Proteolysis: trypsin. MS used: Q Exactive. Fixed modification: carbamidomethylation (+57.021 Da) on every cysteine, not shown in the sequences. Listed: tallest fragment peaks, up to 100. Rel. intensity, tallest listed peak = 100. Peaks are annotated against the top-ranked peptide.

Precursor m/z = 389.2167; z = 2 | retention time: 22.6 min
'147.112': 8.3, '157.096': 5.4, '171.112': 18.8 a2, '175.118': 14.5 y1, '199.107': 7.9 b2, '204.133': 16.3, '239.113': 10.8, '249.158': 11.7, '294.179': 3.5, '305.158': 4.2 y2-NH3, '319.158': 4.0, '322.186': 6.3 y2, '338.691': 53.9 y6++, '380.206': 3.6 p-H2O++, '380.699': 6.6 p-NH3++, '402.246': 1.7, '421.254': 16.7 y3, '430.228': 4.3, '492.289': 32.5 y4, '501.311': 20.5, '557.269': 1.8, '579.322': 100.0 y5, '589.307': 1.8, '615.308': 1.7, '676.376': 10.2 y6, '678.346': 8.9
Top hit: TPSAVFR, probability 99%
Modified residues: none
Elemental formula: C35H56N10O10
Mass error: +1.0 ppm
Share of listed intensity explained: 73%
Cleavages seen: 6 of 6
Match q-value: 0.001
Measured neutral mass: 776.419 Da